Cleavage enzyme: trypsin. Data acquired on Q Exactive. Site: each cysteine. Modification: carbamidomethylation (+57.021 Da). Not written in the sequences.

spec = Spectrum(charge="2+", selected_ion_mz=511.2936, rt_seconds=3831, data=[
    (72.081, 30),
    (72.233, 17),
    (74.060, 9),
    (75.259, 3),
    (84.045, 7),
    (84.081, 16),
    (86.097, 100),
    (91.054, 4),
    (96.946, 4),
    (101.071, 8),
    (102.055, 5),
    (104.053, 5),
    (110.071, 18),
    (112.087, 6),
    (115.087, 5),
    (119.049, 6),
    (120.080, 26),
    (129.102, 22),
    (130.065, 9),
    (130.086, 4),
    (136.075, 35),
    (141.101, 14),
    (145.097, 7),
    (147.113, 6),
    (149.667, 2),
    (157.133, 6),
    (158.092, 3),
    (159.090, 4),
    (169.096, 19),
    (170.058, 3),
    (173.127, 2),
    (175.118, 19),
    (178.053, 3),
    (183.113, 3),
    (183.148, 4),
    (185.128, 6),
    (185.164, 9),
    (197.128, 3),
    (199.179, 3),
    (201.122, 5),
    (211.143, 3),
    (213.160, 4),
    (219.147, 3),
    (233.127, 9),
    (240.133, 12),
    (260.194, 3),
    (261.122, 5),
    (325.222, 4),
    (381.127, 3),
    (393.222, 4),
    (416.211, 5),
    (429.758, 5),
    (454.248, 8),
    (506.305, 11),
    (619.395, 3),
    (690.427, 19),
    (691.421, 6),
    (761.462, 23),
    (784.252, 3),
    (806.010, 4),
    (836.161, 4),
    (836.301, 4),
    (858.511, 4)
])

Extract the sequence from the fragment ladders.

The uncharged mass of the precursor at m/z 511.2936 (2+) is 1020.573 Da.

The y ions, taken from the C-terminus, build up from water plus a proton (19.018):
y1 175.118: +156.100 = R
y3 393.222: +218.104 = maybe A + F; order not shown
y4 506.305: +113.083 = L/I
y5 619.395: +113.090 = L/I
y6 690.427: +71.032 = A
y7 761.462: +71.035 = A
y8 858.511: +97.049 = P
Remaining mass between the last y ion and MH+: 163.07 = Y

Sequence with mass gaps: YPAALL[218.104]R. Leu and Ile weigh the same, so both are written L.

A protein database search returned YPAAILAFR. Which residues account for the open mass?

AF accounts for the 218.104 gap (calc. 218.106).
The whole peptide comes to 1020.576 Da, against 1020.573 measured.

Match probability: 99%
Identified fragments: 86.10 -> imm. L/I, 136.08 -> imm. Y, 120.08 -> imm. F, 761.46 -> y7, 690.43 -> y6, 169.10 -> internal PA, 175.12 -> y1, 141.10 -> internal PA-CO, 240.13 -> internal PAA, 506.31 -> y4, 233.13 -> a2, 185.13 -> internal AI, 157.13 -> internal AI-CO, 112.09 -> imm. R-NH3, 261.12 -> b2, 429.76 -> y8 2+, 393.22 -> y3, 858.51 -> y8, 158.09 -> y1-NH3, 619.40 -> y5